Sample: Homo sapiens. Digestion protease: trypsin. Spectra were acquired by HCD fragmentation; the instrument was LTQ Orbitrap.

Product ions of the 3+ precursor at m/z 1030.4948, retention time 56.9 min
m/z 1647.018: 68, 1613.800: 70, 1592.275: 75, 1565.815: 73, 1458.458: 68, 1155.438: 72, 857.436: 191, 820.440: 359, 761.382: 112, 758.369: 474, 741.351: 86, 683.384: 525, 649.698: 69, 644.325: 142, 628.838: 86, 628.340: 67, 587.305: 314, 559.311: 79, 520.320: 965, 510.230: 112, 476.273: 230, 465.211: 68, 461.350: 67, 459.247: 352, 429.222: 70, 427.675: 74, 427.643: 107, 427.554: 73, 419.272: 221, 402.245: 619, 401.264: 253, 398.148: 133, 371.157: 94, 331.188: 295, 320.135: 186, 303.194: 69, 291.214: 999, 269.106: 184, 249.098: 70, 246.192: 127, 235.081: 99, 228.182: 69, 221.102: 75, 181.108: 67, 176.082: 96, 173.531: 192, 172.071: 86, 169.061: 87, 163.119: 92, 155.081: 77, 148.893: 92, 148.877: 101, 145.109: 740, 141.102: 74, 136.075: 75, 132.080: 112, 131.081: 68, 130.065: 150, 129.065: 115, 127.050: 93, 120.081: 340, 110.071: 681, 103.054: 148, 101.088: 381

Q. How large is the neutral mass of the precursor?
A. The neutral mass is 3088.463 Da, from (m/z − 1.00728) × 3.

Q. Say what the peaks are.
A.
imm(H) 110.071
imm(F) 120.081
imm(Y) 136.075
tag ion 145.109
internal GN 172.071
internal MH 269.106
y1 291.214
a1 303.194
b1 331.188
internal MHE 398.148
y2-H2O 401.264
y2-NH3 402.245
y2 419.272
b2 459.247
y3 520.320
a3 559.311
b3 587.305
y9++ 628.340
y9++ 13C 628.838
b4 644.325
y4 683.384
b5 758.369
y11++ 761.382
y5 820.440
b6 857.436

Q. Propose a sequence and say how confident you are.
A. [+144.1021]-WQQGNVFSC[+57.0215]SVMHEALHNHYTQK[+144.1021]
Certainty: 99%

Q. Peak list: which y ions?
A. y1, y2, y3, y4, y5, y9 and y11.

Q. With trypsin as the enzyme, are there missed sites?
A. It has none.

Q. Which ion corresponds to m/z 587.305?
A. The peak at m/z 587.305 is assigned to b3, which represents the first 3 residues (WQQ), charge 1+.

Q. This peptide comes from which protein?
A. Immunoglobulin gamma-1 heavy chain (P0DOX5), residues 419 to 441 (other genes whose proteins hold it: 2).